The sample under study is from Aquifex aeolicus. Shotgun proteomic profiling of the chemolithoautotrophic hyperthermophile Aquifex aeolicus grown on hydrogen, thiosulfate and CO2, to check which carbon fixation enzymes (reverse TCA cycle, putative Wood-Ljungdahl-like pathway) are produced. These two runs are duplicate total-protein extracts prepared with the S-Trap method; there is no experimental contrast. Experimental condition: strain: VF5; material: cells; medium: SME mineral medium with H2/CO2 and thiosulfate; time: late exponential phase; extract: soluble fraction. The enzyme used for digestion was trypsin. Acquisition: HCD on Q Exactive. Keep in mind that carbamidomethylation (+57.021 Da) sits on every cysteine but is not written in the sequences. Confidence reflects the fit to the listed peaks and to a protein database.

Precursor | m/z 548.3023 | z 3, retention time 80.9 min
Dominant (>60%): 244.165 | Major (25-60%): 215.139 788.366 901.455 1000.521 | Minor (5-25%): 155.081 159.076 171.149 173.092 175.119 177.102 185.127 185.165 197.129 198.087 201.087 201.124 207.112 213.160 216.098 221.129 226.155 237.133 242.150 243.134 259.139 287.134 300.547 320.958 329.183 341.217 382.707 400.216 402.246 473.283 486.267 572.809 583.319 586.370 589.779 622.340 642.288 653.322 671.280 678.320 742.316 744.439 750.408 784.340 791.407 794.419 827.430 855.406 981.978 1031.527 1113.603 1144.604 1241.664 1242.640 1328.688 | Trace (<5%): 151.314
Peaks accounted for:
ion	m/z
b2	159.08
b3-H2O	198.09
b3	216.10
y2-H2O	226.16
internal GAI	242.15
y2	244.17
a4	259.14
b4	287.13
internal SGAI	329.18
internal GAIV	341.22
b5	400.22
y10(2+)	572.81
y11(2+)	622.34
y7	827.43
y9	1031.53
y10	1144.60
Leading candidate: ASGAIVIGFNTRPDPK
Assignment confidence: confident, 99%
Formula: C73H119N21O22
Calculated mass: 1641.8839 Da
Precursor error: +0.7 ppm
Cleavages seen: 8 of 15
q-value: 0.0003
Protein: Translation initiation factor IF-2 (infB, O67825)
Species: Aquifex aeolicus
Residues the ladder does not order: A1-S2, G8-F9, N10-D14, P15-K16